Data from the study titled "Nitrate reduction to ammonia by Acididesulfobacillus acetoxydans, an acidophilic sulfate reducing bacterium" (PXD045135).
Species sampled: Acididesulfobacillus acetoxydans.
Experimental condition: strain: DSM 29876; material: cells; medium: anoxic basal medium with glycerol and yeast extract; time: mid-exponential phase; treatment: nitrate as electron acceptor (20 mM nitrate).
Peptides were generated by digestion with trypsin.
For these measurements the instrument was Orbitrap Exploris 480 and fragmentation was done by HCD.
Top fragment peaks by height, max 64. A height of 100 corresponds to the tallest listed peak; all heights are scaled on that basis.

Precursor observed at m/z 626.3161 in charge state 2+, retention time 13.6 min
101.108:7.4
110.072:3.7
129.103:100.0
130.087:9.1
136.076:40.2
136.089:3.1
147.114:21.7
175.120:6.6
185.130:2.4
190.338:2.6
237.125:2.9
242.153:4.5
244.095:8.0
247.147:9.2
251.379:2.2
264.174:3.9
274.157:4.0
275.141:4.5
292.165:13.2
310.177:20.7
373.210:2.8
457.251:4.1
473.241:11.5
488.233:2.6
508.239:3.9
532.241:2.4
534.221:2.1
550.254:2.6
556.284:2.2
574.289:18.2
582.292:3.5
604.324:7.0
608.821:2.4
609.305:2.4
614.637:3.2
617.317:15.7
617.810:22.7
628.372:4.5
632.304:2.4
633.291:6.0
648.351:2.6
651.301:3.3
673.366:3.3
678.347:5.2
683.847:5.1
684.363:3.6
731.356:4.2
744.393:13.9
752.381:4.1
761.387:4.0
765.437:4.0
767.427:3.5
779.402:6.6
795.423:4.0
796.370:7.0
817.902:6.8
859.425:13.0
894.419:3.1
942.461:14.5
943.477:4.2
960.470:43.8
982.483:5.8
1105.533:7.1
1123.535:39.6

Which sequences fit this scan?
KYTDAVTYYK
Est. probability: 0.90

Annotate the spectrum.
129.10  y1-H2O
960.47  y8
136.08  imm. Y
1123.54  y9
617.81  parent-NH3^2
147.11  y1
310.18  y2
574.29  y4
617.32  parent-H2O^2
942.46  b8
744.39  y6
292.17  b2
859.43  y7
473.24  y3
130.09  y1-NH3
101.11  a1
1105.53  b9
779.40  b7
678.35  b6
275.14  b2-NH3
761.39  b7-H2O
274.16  b2-H2O
264.17  a2
508.24  b4
673.37  y5
556.28  y4-H2O

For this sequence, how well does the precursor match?
Calc. m/z 626.3164, error -0.5 ppm.

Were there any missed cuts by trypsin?
1 in total, after K1.